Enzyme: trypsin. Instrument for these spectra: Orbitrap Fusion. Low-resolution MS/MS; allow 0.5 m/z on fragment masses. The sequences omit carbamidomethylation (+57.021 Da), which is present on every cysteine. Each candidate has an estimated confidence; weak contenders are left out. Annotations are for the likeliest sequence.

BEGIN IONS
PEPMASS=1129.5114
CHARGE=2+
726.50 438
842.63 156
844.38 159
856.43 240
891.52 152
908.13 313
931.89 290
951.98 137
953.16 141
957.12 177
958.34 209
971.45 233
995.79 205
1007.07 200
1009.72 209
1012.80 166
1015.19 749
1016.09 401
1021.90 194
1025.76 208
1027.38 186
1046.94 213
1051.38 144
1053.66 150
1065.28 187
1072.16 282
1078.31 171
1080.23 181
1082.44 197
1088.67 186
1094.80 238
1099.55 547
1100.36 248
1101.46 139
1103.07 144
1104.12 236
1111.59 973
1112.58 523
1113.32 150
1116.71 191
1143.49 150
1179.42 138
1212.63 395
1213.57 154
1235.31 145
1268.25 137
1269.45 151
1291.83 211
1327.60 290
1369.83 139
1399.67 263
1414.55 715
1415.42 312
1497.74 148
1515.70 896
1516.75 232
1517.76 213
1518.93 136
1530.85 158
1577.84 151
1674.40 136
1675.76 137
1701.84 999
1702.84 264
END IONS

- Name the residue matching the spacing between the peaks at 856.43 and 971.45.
  With a residue mass of 115.03, aspartate (D) matches the gap of 115.02.

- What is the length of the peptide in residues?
  20 residues.

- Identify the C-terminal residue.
  It is lysine (K).

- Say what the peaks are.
  856.43 [y8] | 971.45 [y9 +D] | 1099.55 [y10 +Q] | 1212.63 [y11 +L] | 1327.60 [y12 +D] | 1414.55 [y13 +S] | 1515.70 [y14 +T] | 1701.84 [y15 +W] | 908.13 [y16(2+) +L] | 1015.19 [y18(2+) +LT] | 1072.16 [y19(2+) +N] | 844.38 [b7] | 1497.74 [y14-H2O] | 726.50 [b6-NH3] | 1100.36 [y10 iso1] | 1213.57 [y11 iso1] | 1415.42 [y13 iso1] | 1516.75 [y14 iso1] | 1702.84 [y15 iso1]

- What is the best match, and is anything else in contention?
  DNLTLWTSDLQDDGGDDHIK (very strong, 99%)

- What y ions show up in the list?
  y8, y9, y10, y11, y12, y13, y14, y15, y16, y18 and y19.

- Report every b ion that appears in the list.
  b7.

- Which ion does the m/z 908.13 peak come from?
  The peak at m/z 908.13 is the ion y16(2+), which here means the last 16 residues (LWTSDLQDDGGDDHIK), charge 2+.

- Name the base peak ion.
  mz=1701.84; ion=y15; description=the last 15 residues (WTSDLQDDGGDDHIK), charge 1+